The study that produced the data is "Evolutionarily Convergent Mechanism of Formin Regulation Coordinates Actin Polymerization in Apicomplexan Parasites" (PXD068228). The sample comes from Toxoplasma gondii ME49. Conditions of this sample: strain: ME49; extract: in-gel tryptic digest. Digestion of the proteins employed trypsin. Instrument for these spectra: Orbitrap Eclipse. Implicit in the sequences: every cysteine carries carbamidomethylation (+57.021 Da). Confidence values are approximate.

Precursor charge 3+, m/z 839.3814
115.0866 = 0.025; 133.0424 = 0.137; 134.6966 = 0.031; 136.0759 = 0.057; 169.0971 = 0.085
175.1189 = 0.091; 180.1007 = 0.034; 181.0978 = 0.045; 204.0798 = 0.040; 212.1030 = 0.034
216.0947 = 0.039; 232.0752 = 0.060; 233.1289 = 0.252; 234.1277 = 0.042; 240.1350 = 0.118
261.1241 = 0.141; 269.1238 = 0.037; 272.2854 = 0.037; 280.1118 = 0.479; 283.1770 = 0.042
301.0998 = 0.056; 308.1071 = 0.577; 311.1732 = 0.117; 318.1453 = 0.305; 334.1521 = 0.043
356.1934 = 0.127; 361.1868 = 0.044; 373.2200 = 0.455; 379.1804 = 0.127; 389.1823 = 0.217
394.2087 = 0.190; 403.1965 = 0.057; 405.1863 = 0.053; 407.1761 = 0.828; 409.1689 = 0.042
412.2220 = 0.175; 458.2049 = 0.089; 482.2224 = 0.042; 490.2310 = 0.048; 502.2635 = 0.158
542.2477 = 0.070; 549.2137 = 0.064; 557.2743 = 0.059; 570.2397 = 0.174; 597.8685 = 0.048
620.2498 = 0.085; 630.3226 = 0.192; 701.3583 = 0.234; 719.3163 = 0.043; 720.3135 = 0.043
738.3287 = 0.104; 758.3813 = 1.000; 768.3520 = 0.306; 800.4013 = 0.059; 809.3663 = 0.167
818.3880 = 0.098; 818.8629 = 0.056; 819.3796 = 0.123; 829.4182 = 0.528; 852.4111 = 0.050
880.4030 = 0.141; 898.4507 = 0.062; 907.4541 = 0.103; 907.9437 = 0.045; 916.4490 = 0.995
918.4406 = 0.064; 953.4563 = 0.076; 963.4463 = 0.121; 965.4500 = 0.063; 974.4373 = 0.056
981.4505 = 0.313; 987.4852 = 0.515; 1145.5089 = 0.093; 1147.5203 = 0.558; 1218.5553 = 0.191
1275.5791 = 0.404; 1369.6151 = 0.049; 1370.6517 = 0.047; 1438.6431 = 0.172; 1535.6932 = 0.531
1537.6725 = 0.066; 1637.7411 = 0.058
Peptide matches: {"CFVYPAAATPYGACASAGAQEPTR": "secure"}
PTMs: only the fixed ones
Elemental formula: C109H162N30O35S2
Precursor error: -1.5 ppm
Matched intensity: 85%
Bonds covered: 20 of 23
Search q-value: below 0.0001
Source protein: Uncharacterized protein (TGME49_313380, A0A125YKB4)
Location: 237-260
Taxon: Toxoplasma gondii
Measured neutral mass: 2515.122 Da
Peak identities: 758.38 [y7], 916.45 [y9], 407.18 [b3], 308.11 [b2], 1147.52 [y11], 1535.69 [y15], 829.42 [y8], 987.49 [y10], 280.11 [a2], 373.22 [y3], 1275.58 [y13], 981.45 [b9], 768.35 [y15^2], 318.15 [int(PYG)], 233.13 [int(YP-CO)], 701.36 [y6], 389.18 [int(PYGA)], 630.32 [y5], 1218.56 [y12], 412.22 [int(PAAAT)], 570.24 [b4], 1438.64 [y14], 809.37 [b7], 502.26 [y4], 261.12 [int(YP)], 880.40 [b8], 133.04 [a1], 379.18 [a3], 356.19 [y3-NH3], 963.45 [b9-H2O], 240.14 [int(PAA)], 311.17 [int(PAAA)], 738.33 [b6], 175.12 [y1], 620.25 [int(PYGACA)], 169.10 [int(PA)], 953.46 [a9], 542.25 [a4], 549.21 [int(PYGAC)], 965.45 [y20-NH3^2], 232.08 [int(AC)], 403.20 [int(YPAA)], 136.08 [Y immonium], 852.41 [a8], 1369.62 [b13], 720.31 [b6-H2O], 204.08 [int(AC-CO)]